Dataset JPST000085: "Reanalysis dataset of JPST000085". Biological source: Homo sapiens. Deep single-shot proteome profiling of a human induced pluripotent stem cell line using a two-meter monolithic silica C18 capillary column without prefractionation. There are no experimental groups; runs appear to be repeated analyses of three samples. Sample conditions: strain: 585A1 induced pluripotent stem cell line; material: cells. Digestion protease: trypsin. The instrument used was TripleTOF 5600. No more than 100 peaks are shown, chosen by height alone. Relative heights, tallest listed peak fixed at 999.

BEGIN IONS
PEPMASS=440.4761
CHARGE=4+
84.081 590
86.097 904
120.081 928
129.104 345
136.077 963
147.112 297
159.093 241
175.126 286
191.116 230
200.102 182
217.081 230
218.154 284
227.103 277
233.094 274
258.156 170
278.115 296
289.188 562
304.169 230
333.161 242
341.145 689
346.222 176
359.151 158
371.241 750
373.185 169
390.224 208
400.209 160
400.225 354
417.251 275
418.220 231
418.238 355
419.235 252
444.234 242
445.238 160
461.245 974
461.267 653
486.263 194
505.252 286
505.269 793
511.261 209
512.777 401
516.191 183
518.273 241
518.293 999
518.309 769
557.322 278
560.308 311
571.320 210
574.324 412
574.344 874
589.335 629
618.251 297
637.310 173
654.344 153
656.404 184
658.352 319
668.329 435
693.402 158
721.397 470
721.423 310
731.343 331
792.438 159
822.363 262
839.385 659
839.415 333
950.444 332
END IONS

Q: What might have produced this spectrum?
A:
1. KFNALFAQGNYSEAAK 0.99

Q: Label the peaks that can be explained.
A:
immonium K-NH3 84.081
immonium L/I 86.097
immonium F 120.081
immonium Y 136.077
y(1) 147.112
b(2)-H2O 258.156
y(3) 289.188
b(3)-NH3 373.185
y(4)-H2O 400.225
y(4) 418.220
b(4) 461.245
y(5) 505.269
b(5) 574.344
y(6) 668.329
a(6) 693.402
b(6) 721.397
b(7) 792.438
y(8)-NH3 822.363
y(8) 839.385